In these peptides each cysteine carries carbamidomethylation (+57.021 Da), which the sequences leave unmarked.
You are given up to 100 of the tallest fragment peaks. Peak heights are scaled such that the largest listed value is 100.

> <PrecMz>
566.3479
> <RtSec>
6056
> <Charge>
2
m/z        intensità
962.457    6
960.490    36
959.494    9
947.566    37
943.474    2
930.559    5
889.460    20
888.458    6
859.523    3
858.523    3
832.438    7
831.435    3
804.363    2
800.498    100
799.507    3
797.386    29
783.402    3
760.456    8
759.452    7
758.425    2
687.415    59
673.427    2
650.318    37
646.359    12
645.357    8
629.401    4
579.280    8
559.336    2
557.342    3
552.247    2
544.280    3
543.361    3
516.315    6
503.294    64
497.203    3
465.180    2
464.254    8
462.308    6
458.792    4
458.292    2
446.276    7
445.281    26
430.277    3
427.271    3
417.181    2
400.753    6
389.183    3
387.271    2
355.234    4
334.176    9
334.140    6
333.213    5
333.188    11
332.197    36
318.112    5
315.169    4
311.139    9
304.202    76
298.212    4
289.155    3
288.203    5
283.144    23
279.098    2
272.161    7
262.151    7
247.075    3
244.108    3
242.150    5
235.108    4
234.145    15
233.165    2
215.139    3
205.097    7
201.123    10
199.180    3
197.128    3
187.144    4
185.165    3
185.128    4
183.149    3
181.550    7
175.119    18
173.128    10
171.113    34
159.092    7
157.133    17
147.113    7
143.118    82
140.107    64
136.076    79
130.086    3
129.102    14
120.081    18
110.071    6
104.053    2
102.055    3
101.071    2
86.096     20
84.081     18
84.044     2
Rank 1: K[Propionyl]FLK[Propionyl]GLASR, probability 90%
Modified residues: propionylation on K1 and propionylation on K4
Calculated monoisotopic mass: 1130.6812 Da
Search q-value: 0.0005
Source protein: DNA repair nuclease/redox regulator APEX1 (APEX1, P27695)
Protein positions: 194-202
Taxon: Homo sapiens
Residues the ladder does not order: none
Marked peaks:
mz,ion
86.096,imm L/I
120.081,imm F
143.118,int(GL-CO)
157.133,a1
171.113,int(GL)
175.119,y1
185.128,int(LA)
242.150,int(K[Propionyl]G)
262.151,y2
272.161,int(LAS)
298.212,int(LK[Propionyl])
304.202,a2
315.169,b2-NH3
332.197,b2
333.188,y3
355.234,int(LK[Propionyl]G)
400.753,y7++
427.271,b3-H2O
445.281,b3
446.276,y4
503.294,y5
557.342,parent-H2O++
629.401,b4
687.415,y6
799.507,b6
800.498,y7
947.566,y8

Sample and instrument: Organisms in this study: Escherichia coli and Homo sapiens. Sample conditions: strain: A549; material: cells; treatment: 4% formaldehyde fixation; dose: 1 mM labeling reagent; time: 30 min labeling; medium: Ham's F-12K with 10% FBS. Proteolysis: trypsin. Fragmentation was carried out by HCD, with Orbitrap Eclipse as the instrument.